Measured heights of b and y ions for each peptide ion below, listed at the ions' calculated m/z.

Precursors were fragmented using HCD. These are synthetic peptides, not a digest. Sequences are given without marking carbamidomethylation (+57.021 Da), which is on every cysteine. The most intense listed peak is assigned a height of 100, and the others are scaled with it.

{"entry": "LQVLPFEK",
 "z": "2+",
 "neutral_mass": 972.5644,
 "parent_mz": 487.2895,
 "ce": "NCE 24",
 "msms": [[147.113, 3, "y1"], [242.150, 54, "b2"], [260.642, 1, "y4++"], [276.155, 2, "y2"], [341.218, 12, "b3"], [423.224, 1, "y3"], [430.747, 7, "y7++"], [454.302, 2, "b4"], [520.277, 37, "y4"], [633.361, 27, "y5"], [732.429, 100, "y6"], [827.466, 1, "b7"], [860.488, 7, "y7"]]}

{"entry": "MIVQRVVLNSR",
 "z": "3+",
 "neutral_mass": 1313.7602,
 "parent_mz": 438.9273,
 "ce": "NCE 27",
 "msms": [[175.119, 2, "y1"], [245.132, 5, "b2"], [314.684, 1, "b5++"], [376.194, 2, "y3"], [422.262, 1, "y7++"], [486.291, 10, "y8++"], [489.278, 4, "y4"], [527.315, 2, "b9++"], [535.825, 100, "y9++"], [588.346, 2, "y5"], [592.367, 36, "y10++"], [687.415, 1, "y6"], [727.428, 1, "b6"], [826.497, 1, "b7"]]}

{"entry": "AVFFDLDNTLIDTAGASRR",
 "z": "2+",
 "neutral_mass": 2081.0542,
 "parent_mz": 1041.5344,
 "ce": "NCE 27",
 "msms": [[171.113, 1, "b2"], [175.119, 9, "y1"], [318.181, 5, "b3"], [580.277, 4, "b5"], [580.823, 2, "y11++"], [617.348, 1, "y6"], [637.844, 100, "y12++"], [693.361, 3, "b6"], [695.358, 4, "y13++"], [718.395, 63, "y7"], [751.900, 68, "y14++"], [808.388, 7, "b7"], [833.422, 4, "y8"], [922.430, 2, "b8"], [956.482, 6, "y17++"], [1023.478, 9, "b9"], [1059.591, 2, "y10"], [1136.562, 4, "b10"], [1160.638, 2, "y11"], [1249.646, 3, "b11"], [1274.681, 7, "y12"], [1364.673, 10, "b12"], [1907.950, 2, "b18"]]}

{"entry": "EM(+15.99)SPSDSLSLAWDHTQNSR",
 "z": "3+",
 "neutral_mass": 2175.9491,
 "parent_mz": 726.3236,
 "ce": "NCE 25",
 "msms": [[175.119, 2, "y1"], [277.085, 21, "b2"], [364.117, 8, "b3"], [371.683, 7, "y6++"], [522.236, 8, "y8++"], [557.755, 12, "y9++"], [614.297, 7, "y10++"], [657.813, 23, "y11++"], [742.359, 4, "y6"], [757.871, 27, "y13++"], [815.384, 23, "y14++"], [857.386, 7, "y7"], [858.900, 25, "y15++"], [907.427, 100, "y16++"], [950.943, 76, "y17++"], [1043.465, 10, "y8"], [1114.502, 4, "y9"]]}

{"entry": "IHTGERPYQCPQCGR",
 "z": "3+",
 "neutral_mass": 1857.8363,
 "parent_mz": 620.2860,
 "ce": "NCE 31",
 "msms": [[175.119, 1, "y1"], [232.140, 1, "y2"], [251.150, 37, "b2"], [309.145, 2, "y5++"], [347.685, 1, "b6++"], [352.198, 4, "b3"], [389.160, 1, "y6++"], [392.171, 1, "y3"], [520.230, 1, "y4"], [541.773, 1, "b9++"], [583.247, 16, "y9++"], [617.282, 7, "y5"], [621.788, 1, "b10++"], [661.298, 3, "y10++"], [725.819, 1, "y11++"], [734.344, 1, "b12++"], [754.330, 24, "y12++"], [777.313, 3, "y6"], [804.854, 100, "y13++"], [873.383, 5, "y14++"], [905.372, 1, "y7"], [1068.435, 1, "y8"], [1165.488, 3, "y9"]]}

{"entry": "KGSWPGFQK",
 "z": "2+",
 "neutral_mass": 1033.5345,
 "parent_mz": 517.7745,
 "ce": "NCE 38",
 "msms": [[147.113, 23, "y1"], [186.124, 8, "b2"], [240.134, 13, "y4++"], [273.156, 4, "b3"], [275.171, 13, "y2"], [278.648, 1, "b5++"], [288.661, 1, "y5++"], [307.158, 1, "b6++"], [422.240, 12, "y3"], [459.235, 14, "b4"], [479.261, 13, "y4"], [556.288, 1, "b5"], [576.314, 100, "y5"], [613.309, 21, "b6"], [760.378, 11, "b7"], [762.393, 8, "y6"], [849.425, 4, "y7"], [888.436, 3, "b8"], [906.447, 15, "y8"]]}

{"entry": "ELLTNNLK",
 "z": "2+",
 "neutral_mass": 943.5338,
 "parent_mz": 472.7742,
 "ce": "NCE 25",
 "msms": [[147.113, 6, "y1"], [243.134, 20, "b2"], [260.197, 5, "y2"], [295.169, 3, "y5++"], [351.711, 31, "y6++"], [356.218, 2, "b3"], [374.240, 7, "y3"], [408.253, 2, "y7++"], [457.266, 1, "b4"], [488.283, 34, "y4"], [571.309, 2, "b5"], [589.330, 100, "y5"], [702.414, 67, "y6"], [815.499, 2, "y7"]]}